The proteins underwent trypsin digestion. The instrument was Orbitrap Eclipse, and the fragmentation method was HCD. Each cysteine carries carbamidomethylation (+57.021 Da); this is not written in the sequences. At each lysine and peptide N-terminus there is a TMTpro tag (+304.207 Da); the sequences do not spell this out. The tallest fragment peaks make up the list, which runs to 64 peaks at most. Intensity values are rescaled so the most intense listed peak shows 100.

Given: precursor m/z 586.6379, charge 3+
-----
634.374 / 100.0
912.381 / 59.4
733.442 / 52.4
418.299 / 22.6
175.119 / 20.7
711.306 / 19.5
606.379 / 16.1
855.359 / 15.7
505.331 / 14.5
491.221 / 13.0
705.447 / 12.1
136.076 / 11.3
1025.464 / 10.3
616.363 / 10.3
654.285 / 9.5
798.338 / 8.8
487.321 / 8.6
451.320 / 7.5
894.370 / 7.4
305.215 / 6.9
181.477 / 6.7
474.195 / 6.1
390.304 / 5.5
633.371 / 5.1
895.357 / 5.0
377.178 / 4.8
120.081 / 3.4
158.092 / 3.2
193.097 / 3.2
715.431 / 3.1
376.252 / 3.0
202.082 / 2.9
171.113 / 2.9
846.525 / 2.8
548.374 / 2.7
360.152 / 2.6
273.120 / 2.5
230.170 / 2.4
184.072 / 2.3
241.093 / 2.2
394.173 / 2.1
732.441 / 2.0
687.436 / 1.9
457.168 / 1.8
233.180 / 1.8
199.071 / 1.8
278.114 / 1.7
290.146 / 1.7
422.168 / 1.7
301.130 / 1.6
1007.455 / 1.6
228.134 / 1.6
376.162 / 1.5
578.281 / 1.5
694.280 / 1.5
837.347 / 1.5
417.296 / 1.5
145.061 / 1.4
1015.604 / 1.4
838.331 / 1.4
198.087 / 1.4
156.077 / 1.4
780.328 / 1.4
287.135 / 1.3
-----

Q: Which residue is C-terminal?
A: Arginine (R)

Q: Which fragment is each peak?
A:
- 175.119: y1
- 290.146: y2
- 377.178: y3
- 491.221: y4
- 654.285: y5
- 711.306: y6
- 798.338: y7
- 855.359: y8
- 912.381: y9
- 1025.464: y10
- 418.299: b1
- 505.331: b2
- 634.374: b3
- 733.442: b4
- 846.525: b5
- 158.092: y1-17
- 273.120: y2-17
- 360.152: y3-17
- 474.195: y4-17
- 694.280: y6-17
- 780.328: y7-18
- 837.347: y8-18
- 838.331: y8-17
- 894.370: y9-18
- 895.357: y9-17
- 1007.455: y10-18
- 487.321: b2-18
- 616.363: b3-18
- 715.431: b4-18
- 390.304: a1
- 606.379: a3
- 705.447: a4
- 145.061: int GS
- 171.113: int LG
- 184.072: int NS-18
- 202.082: int NS
- 228.134: int LGG
- 278.114: int YN
- 422.168: int SGYN
- 136.076: imm. Y
- 305.215: whole tag

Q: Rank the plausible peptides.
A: ISEVLGGSGYNSDR, probability 0.99

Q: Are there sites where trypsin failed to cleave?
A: None.

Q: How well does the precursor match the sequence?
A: Referenced to the computed m/z of 586.6378, the error is +0.1 ppm.

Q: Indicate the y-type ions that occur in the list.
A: y1, y2, y3, y4, y5, y6, y7, y8, y9 and y10.

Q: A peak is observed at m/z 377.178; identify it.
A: The annotation at m/z 377.178 is y3, which stands for the last 3 residues (SDR), charge 1+.